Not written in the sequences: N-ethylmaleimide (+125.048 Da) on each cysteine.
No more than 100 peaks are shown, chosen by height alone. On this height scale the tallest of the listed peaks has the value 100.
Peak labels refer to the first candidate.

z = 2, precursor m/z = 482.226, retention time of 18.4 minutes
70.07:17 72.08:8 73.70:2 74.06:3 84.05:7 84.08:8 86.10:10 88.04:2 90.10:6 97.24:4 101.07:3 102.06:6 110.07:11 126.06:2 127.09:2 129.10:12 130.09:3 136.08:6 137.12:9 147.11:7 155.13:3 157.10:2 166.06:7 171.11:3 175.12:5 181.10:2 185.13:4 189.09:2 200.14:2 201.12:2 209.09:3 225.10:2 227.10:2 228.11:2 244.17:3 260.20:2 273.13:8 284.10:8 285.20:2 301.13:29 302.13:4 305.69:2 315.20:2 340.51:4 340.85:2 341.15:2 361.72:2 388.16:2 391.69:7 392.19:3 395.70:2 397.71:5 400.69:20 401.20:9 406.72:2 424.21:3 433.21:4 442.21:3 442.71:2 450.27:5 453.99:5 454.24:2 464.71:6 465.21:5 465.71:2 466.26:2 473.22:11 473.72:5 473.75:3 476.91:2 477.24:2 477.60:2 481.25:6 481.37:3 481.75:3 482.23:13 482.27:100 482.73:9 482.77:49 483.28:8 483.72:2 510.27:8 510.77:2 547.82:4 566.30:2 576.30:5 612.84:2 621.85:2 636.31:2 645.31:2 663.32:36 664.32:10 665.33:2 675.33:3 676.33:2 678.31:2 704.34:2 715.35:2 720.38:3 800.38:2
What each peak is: [(175.12, "y1 +R"), (663.32, "y5"), (800.38, "y6 +H"), (400.69, "y6²⁺"), (301.13, "b2 +YH"), (388.16, "b3 +S"), (645.31, "y5-H2O"), (391.69, "y6-H2O²⁺"), (273.13, "a2"), (473.22, "precursor-H2O²⁺"), (482.23, "precursor²⁺"), (84.05, "immonium Q-NH3"), (101.07, "immonium Q"), (110.07, "immonium H"), (136.08, "immonium Y"), (302.13, "b2 M+1"), (392.19, "y6-H2O²⁺ M+1"), (401.20, "y6²⁺ M+1"), (482.73, "precursor²⁺ M+1"), (664.32, "y5 M+1"), (665.33, "y5 M+2")]
Ranking:
1. YHSSWQR (90%)
Chemical formula: C43H58N14O12 | Explained intensity: 31% | Protein's organism: Drosophila melanogaster | Precursor neutral mass: 962.437 Da

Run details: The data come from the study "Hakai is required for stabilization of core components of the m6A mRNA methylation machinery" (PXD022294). Organism(s): Drosophila melanogaster. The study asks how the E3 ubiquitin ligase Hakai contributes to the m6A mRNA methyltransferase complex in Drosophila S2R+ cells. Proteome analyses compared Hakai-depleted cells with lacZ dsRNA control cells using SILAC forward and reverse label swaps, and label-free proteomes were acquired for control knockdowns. Experimental condition: strain: S2R+; material: cells; silac mix: Hakai knockdown (heavy) vs lacZ control knockdown (light), forward. Digested with trypsin. Spectra were recorded on Q Exactive Plus using HCD fragmentation.